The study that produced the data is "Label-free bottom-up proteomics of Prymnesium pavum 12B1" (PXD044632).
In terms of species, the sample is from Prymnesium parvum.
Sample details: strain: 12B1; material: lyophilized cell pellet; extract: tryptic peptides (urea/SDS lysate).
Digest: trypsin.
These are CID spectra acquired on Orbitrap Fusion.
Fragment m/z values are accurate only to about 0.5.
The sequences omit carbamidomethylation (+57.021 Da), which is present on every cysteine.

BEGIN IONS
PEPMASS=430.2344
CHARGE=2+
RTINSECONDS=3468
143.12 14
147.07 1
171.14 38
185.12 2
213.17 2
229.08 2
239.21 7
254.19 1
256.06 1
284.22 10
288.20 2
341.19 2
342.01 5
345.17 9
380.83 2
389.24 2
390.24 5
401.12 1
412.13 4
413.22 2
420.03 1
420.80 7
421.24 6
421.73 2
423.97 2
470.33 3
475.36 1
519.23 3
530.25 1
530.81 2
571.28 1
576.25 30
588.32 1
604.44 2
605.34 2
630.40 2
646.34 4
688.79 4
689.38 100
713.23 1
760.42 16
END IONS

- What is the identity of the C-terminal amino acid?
  K = lysine.

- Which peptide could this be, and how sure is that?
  {"VALGEGWK": "99%"}

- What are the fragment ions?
  689.38 y6, 171.14 b2, 576.25 y5, 760.42 y7, 143.12 a2, 284.22 b3, 345.17 y6^2+, 421.24 p-H2O^2+, 390.24 y3, 519.23 y4, 470.33 b5

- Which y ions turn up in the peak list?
  y3, y4, y5, y6 and y7.